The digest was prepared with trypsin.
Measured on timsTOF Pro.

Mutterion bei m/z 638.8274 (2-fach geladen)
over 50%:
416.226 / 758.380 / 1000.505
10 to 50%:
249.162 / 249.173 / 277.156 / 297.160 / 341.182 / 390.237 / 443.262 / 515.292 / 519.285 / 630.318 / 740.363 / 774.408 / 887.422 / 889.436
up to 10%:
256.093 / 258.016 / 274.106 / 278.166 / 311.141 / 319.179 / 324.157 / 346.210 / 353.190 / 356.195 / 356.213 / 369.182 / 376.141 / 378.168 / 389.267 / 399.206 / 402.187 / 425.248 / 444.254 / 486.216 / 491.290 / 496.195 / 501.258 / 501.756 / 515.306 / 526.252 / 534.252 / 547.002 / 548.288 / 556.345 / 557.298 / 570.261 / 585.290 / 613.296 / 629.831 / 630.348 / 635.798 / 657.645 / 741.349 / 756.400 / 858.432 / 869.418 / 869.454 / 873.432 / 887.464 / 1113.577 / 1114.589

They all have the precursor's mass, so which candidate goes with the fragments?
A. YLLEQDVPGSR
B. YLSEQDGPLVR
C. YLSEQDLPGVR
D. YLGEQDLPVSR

Choose A, YLLEQDVPGSR. b and y ions matched: 11 for A, 4 for B, 4 for C and 4 for D.

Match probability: 0.99
Peaks accounted for:
a2	249.162
b2	277.156
internal VPGS	341.182
b3	390.237
y4-NH3	399.206
y4	416.226
internal LEQD	486.216
a4	491.290
y5	515.292
b4	519.285
y10-H2O++	548.288
y10++	557.298
y6-NH3	613.296
precursor-H2O++	629.831
y6	630.318
y7-H2O	740.363
y7-NH3	741.349
y7	758.380
y8-H2O	869.418
y8	887.422
y9	1000.505
y10	1113.577